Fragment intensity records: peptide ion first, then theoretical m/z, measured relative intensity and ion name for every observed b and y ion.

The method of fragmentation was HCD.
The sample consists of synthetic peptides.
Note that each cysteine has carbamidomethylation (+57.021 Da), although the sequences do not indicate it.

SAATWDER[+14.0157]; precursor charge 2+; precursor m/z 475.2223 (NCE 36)
159.076 68 b_2
189.135 26 y_1
230.114 13 b_3
318.177 100 y_2
331.161 2 b_4
433.204 29 y_3
619.283 35 y_4
720.331 32 y_5
791.368 34 y_6

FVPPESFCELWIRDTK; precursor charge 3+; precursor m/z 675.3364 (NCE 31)
147.113 12 y_1
247.144 14 b_2
248.160 41 y_2
363.187 2 y_3
409.730 3 y_6 2+
466.272 4 y_7 2+
519.289 9 y_4
610.808 2 y_9 2+
632.373 18 y_5
727.858 9 y_11 2+
792.380 7 y_12 2+
818.452 24 y_6
840.906 59 y_13 2+
889.433 100 y_14 2+
931.536 7 y_7
1060.579 5 y_8
1220.609 3 y_9
1367.678 1 y_10
1454.710 4 y_11
1583.752 1 y_12
1680.805 2 y_13

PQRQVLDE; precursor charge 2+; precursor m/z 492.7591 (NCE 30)
148.060 40 y_1
226.119 9 b_2
255.643 14 b_4 2+
263.087 52 y_2
305.177 60 b_5 2+
361.719 27 b_6 2+
376.171 8 y_3
382.220 7 b_3
419.233 100 b_7 2+
475.240 7 y_4
510.278 15 b_4
609.347 50 b_5
722.431 41 b_6
759.400 14 y_6
837.458 22 b_7
887.458 17 y_7

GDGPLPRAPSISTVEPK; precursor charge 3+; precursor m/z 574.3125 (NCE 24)
147.113 3 y_1
173.056 5 b_2
230.077 3 b_3
244.166 14 y_2
330.682 3 y_6 2+
387.224 2 y_7 2+
440.214 7 b_5
472.277 5 y_4
479.266 5 y_9 2+
531.291 3 b_11 2+
573.324 10 y_5
574.807 40 b_12 2+
592.835 3 y_11 2+
641.362 100 y_12 2+
660.356 31 y_6
697.904 12 y_13 2+
746.430 17 y_14 2+
773.440 3 y_7
774.941 19 y_15 2+
860.472 5 y_8
948.490 3 b_10
957.525 2 y_9

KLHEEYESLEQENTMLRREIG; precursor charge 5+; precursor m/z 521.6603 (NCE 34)
127.087 2 b_3 3+
189.123 6 y_2
242.186 10 b_2
319.169 5 b_5 2+
339.494 2 b_8 3+
372.230 7 y_6 2+
379.245 8 b_3
400.701 14 b_6 2+
437.750 13 y_7 2+
465.222 34 b_7 2+
474.267 5 y_4
488.274 27 y_8 2+
508.288 5 b_4
508.738 77 b_8 2+
545.295 88 y_9 2+
565.280 18 b_9 2+
602.300 4 y_15 3+
609.817 100 y_10 2+
629.801 8 b_10 2+
637.330 12 b_5
673.846 95 y_11 2+
738.367 31 y_12 2+
800.394 7 b_6
929.436 9 b_7
1016.468 13 b_8
1129.552 3 b_9